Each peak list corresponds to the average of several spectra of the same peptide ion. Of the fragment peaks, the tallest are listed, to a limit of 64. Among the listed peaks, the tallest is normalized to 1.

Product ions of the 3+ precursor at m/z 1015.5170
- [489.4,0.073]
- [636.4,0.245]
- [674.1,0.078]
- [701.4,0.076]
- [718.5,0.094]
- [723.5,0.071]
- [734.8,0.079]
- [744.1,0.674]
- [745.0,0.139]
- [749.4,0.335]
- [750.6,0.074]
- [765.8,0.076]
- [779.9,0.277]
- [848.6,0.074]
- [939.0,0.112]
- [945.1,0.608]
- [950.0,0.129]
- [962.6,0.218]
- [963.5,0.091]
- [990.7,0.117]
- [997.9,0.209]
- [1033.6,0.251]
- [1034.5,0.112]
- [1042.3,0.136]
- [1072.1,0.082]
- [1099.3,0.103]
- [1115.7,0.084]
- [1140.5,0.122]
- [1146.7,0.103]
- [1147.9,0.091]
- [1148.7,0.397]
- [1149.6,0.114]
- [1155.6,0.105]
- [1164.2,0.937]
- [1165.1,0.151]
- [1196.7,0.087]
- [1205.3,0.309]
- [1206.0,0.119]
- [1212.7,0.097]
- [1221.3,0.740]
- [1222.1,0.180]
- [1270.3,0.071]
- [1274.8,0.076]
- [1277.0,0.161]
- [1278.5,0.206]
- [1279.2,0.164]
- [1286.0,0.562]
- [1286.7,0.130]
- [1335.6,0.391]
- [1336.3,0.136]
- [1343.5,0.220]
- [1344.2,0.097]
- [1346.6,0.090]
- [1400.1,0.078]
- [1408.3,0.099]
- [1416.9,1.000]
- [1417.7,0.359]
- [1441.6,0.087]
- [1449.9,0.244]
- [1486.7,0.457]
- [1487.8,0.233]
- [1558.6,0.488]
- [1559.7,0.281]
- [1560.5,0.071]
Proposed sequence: VIYVENPSYEHNIPDQIANVLFENVK
Estimated probability: 99%
Other possibilities: none
Modifications: none; Theoretical neutral mass: 3043.5291 Da; Bonds covered: 21 of 25; Protein: Probable electron transfer flavoprotein subunit alpha, mitochondrial (SPAC27D7.06, P78790); Organism: Schizosaccharomyces pombe
Ions assigned: 489.4 y4, 636.4 y5, 701.4 b6-NH3, 718.5 b6, 723.5 b12++, 734.8 y13-H2O++, 744.1 y13++, 749.4 y6, 750.6 y6 13C, 779.9 b13++, 945.1 y24+++, 950.0 b16++, 962.6 y8, 963.5 y8 13C, 990.7 y17++, 1033.6 y9, 1034.5 y9 13C, 1042.3 b18++, 1072.1 y18++, 1099.3 b19++, 1115.7 y19++, 1146.7 y10, 1148.7 b20++, 1164.2 y20++, 1205.3 b21++, 1221.3 y21++, 1274.8 y11, 1278.5 b22++, 1286.0 y22++, 1335.6 y23++, 1343.5 b23++, 1400.1 b24++, 1416.9 y24++, 1449.9 b25++, 1486.7 y13, 1487.8 y13 13C, 1558.6 b13, 1559.7 b13 13C

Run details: Organism: Schizosaccharomyces pombe. Note that fragmentation was by CID. Fragment masses are of low resolution, good to about 0.5 m/z.